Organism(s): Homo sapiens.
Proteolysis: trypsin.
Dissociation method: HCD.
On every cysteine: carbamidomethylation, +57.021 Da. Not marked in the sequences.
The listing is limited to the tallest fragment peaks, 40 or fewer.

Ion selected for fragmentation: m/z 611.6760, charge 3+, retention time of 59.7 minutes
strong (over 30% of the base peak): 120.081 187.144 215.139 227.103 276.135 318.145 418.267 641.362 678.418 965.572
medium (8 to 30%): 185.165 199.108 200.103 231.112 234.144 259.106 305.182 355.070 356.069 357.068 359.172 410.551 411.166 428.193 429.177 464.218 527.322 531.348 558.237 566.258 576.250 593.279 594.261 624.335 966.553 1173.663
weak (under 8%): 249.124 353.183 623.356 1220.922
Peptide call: TLAQLNPESSLFIIASK via the M+1 peak (prob. 90%)
Modified residues: none
Elemental formula: C83H138N20O26
Calculated mass: 1831.0091 Da
Bonds covered: 9 of 16
Taxon: Homo sapiens
Observed mass: 1832.006 Da (M+1 peak)
Ions assigned: 120.081 imm. F | 187.144 a2 | 199.108 internal-PE-CO | 200.103 internal-AQ | 215.139 b2 | 227.103 internal-PE | 234.144 y2 | 305.182 y3 | 418.267 y4 | 527.322 b5 | 531.348 y5 | 623.356 b6-H2O | 624.335 b6-NH3 | 641.362 b6 | 678.418 y6 | 965.572 y9 | 1173.663 y11-H2O